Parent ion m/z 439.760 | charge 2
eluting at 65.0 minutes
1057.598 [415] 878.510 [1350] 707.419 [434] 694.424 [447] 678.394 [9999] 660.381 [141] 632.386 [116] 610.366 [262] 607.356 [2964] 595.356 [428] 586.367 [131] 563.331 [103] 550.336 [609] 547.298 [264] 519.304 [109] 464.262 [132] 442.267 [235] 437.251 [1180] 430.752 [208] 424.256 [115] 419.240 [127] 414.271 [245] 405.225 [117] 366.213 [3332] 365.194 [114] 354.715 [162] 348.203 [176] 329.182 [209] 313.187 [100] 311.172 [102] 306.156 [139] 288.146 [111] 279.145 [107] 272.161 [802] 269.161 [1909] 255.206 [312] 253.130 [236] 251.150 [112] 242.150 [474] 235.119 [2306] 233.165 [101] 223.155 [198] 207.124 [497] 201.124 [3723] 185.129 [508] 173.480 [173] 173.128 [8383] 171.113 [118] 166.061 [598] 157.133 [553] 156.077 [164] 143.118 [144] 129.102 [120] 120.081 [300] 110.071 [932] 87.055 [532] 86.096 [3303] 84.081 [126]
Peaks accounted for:
  269.161 y2
  366.213 y3
  437.251 y4
  550.336 y5
  607.356 y6
  678.394 y7
  201.124 b2
  272.161 b3
  329.182 b4
  442.267 b5
  251.150 y2-H2O
  348.203 y3-H2O
  419.240 y4-H2O
  311.172 b4-H2O
  424.256 b5-H2O
  173.128 a2
  414.271 a5
  430.752 precursor-H2O++
  878.510 precursor
  143.118 int GL-CO
  157.133 int LA-CO
  171.113 int GL
  185.129 int LA
  207.124 int PH-CO
  235.119 int PH
  242.150 int LAG
  306.156 int APH
  313.187 int AGLA
  86.096 imm(L/I)
  110.071 imm(H)
ID: SLAGLAPHI - 99%
PTMs: none
Molecular formula: C40H67N11O11
Calculated mass: 877.5022 Da
Explained intensity: 87%
Bond coverage: 6 of 8
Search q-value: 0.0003
Species: Homo sapiens

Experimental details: The sample was prepared from Homo sapiens. Conditions of this sample: run type: fraction series; strain: SK-N-MC expressing HLA-A*02:01; material: cells; health: Ewing sarcoma; treatment: untreated; extract: HLA class I peptides (bb7.2 immunoprecipitation); fraction: 3. Note that the peptides were measured with no protease digestion. Measured on Orbitrap Fusion.